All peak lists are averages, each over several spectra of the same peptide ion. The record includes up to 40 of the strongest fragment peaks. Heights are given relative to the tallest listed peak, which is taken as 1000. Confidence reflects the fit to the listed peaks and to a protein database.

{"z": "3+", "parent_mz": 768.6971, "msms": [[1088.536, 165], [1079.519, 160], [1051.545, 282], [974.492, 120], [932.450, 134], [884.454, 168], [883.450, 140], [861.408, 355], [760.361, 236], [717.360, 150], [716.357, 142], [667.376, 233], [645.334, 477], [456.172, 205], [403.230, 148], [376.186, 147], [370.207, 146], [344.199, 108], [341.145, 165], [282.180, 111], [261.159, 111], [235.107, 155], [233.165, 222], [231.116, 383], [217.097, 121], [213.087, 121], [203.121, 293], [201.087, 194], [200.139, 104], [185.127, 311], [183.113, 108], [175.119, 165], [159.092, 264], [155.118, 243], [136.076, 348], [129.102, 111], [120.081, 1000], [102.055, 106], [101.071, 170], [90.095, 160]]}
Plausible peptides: {"FSLPDQDGEQVNLTDFQGQR(+10.01)": "very likely, 90%"}
PTMs: a heavy SILAC label on R20
Theoretical neutral mass: 2303.0694 Da
Matched intensity: 44%
Bonds covered: 8 of 19
Source protein: Peroxiredoxin Bcp (bcp, P0AE52)
Organism: Escherichia coli
Order taken from the database: F1-S2, L3-V11, F16-Q17, G18-Q19
Annotated peaks: 101.071 imm(Q) | 102.055 imm(E) | 120.081 imm(F) | 185.127 y1+ | 217.097 b2-H2O+ | 235.107 b2+ | 341.145 int PDQ | 370.207 y3+ | 456.172 int PDQD | 645.334 y5+ | 760.361 y6+ | 861.408 y7+ | 974.492 y8+ | 1088.536 y9+

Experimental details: The sample was taken from Escherichia coli. Peptides were fragmented with HCD.